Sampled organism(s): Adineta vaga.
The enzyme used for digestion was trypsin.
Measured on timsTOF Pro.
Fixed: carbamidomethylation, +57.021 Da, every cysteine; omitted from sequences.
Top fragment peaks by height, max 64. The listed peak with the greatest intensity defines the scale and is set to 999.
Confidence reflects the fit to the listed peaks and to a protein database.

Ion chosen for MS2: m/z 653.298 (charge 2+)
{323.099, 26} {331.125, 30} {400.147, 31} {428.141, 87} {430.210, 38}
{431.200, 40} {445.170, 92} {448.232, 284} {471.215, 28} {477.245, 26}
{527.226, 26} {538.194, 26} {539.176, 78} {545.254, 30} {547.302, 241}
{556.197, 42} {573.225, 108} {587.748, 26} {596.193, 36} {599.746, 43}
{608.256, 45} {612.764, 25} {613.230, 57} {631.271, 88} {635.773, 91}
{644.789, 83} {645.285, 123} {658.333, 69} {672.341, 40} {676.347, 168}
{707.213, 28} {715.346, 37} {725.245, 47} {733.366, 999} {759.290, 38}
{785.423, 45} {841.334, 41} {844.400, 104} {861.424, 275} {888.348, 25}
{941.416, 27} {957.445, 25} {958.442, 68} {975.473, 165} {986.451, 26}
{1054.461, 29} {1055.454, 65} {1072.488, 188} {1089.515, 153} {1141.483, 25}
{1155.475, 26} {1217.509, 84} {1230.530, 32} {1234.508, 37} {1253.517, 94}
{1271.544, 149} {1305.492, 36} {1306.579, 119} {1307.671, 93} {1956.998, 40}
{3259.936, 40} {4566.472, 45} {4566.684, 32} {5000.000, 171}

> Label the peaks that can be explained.
733.366: y6; 448.232: y3; 861.424: y7; 547.302: y4; 1072.488: y9-NH3; 676.347: y5; 975.473: y8; 1089.515: y9; 645.285: precursor-NH3^2 iso1; 573.225: b5; 844.400: y7-NH3; 445.170: b4; 428.141: b4-NH3; 644.789: precursor-NH3^2; 658.333: y5-H2O; 958.442: y8-NH3; 613.230: b6-NH3; 556.197: b5-NH3; 841.334: b8-NH3; 431.200: y3-NH3; 759.290: b7; 715.346: y6-H2O; 331.125: b3; 545.254: y9^2; 957.445: y8-H2O

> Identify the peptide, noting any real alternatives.
SENNQGEVCIR
Reliability: 99%

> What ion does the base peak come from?
The peak at m/z 733.366 belongs to y6, i.e. the last 6 residues (GEVCIR), charge 1+.

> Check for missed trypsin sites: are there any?
None.